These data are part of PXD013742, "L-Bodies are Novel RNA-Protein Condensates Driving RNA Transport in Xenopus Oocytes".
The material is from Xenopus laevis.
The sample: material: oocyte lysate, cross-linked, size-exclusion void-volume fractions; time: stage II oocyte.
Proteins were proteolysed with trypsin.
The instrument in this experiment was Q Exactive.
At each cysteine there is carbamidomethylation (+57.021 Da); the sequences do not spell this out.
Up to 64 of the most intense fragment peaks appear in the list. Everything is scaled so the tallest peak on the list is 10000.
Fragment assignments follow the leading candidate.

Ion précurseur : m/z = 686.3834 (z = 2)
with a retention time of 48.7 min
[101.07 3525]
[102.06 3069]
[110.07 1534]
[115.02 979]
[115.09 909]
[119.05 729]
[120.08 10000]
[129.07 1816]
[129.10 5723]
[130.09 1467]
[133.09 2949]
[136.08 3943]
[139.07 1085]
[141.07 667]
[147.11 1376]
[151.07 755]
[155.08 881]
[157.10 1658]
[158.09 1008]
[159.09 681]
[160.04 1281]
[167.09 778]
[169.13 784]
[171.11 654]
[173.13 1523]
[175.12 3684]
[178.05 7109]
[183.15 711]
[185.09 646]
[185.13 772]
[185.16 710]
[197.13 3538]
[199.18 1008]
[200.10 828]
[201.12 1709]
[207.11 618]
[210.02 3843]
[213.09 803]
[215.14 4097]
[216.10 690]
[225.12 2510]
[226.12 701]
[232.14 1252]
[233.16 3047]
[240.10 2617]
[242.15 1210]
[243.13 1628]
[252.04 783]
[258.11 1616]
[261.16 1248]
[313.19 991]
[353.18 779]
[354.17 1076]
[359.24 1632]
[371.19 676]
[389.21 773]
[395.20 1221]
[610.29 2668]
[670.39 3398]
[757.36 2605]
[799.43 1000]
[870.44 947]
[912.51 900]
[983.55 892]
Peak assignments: 175.12 [y1] | 359.24 [y3] | 670.39 [y6] | 912.51 [y8] | 983.55 [y9] | 261.16 [b2] | 389.21 [b3] | 799.43 [b7] | 158.09 [y1-NH3] | 233.16 [a2] | 313.19 [internal LQA] | 101.07 [immonium Q] | 102.06 [immonium E] | 120.08 [immonium F]
Candidate: FLQALEPVDIAR - high, 99%
Modifications: none
Molecular formula: C63H102N16O18
Calculated monoisotopic mass: 1370.7558 Da
Matched intensity: 30%
Bond coverage: 7 of 11
Residues the ladder does not order: F1-L2, L5-E6, V8-D9, I10-A11